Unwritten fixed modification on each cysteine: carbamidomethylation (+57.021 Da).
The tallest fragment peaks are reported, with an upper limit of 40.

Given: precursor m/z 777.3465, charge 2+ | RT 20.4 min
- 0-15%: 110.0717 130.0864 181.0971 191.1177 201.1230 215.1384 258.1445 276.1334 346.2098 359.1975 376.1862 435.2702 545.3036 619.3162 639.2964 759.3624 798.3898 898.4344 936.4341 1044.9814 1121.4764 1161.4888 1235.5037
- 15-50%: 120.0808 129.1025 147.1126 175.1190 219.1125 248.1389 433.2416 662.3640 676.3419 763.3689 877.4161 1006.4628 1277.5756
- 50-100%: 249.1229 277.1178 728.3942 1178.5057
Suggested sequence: FEVGDENSGWSAQK (99%)
Mods: none; Calculated mass: 1552.6794 Da; Mass error: -0.6 ppm; Matched intensity: 67%; Observed mass: 1552.678 Da
Annotated peaks:
* 277.1178 = b2
* 1178.5057 = y11
* 249.1229 = a2
* 120.0808 = imm(F)
* 1277.5756 = y12
* 433.2416 = y4
* 877.4161 = y8
* 763.3689 = y7
* 1006.4628 = y9
* 129.1025 = y1-H2O
* 676.3419 = y6
* 147.1126 = y1
* 1121.4764 = y10
* 346.2098 = y3
* 1161.4888 = y11-NH3
* 639.2964 = y12++
* 619.3162 = y5
* 376.1862 = b3
* 258.1445 = y2-NH3
* 130.0864 = y1-NH3

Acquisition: Organism: Homo sapiens. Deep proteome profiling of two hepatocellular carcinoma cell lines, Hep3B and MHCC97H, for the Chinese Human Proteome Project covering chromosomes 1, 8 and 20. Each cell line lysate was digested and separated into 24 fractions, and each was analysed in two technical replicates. Sample conditions: run type: fraction series; strain: Hep3B; material: cells; health: hepatocellular carcinoma; method: Q Exactive, data-dependent LC-MS/MS; fraction: fraction 22. Note that fragmentation was by HCD.